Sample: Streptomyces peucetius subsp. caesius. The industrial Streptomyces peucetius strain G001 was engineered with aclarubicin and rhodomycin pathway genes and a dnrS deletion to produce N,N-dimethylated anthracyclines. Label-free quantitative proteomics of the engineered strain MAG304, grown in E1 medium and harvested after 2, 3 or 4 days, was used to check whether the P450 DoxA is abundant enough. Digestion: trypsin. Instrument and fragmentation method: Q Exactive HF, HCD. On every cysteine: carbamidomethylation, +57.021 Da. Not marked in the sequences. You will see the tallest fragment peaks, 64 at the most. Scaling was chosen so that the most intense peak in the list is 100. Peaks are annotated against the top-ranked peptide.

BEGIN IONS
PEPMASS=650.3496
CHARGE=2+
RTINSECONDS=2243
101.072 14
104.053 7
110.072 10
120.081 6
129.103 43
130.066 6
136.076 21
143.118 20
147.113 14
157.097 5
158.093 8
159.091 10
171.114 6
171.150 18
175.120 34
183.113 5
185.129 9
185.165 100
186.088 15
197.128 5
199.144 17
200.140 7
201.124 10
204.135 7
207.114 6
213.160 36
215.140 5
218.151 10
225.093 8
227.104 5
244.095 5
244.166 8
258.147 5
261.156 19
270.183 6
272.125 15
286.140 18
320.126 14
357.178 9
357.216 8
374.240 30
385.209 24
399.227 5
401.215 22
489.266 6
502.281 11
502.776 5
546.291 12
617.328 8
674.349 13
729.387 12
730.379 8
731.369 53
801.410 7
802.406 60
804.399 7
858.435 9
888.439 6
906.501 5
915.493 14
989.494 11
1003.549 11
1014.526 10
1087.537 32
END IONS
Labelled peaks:
- 185.165: a2
- 802.406: y10
- 731.369: y9
- 129.103: y1-H2O
- 213.160: b2
- 1087.537: y13
- 374.240: y4
- 385.209: b4
- 143.118: LG-CO internal
- 261.156: y3
- 286.140: GDI internal
- 186.088: AGG internal
- 272.125: VGD internal
- 147.113: y1
- 915.493: y11
- 674.349: y8
- 546.291: y6
- 357.178: GDIA internal
- 185.129: IA internal
- 617.328: y7
- 357.216: y4-NH3
- 204.135: y2
- 270.183: b3
- 489.266: y5
- 171.114: LG internal
- 244.095: AGD internal
- 157.097: VG internal
Interpretation: LVGDIAGGAGDLGGK [very strong]
Modifications: none
Precursor mass error: +1.2 ppm
Matched intensity: 61%
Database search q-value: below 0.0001
Protein's organism: Streptomyces peucetius
Measured neutral mass: 1298.685 Da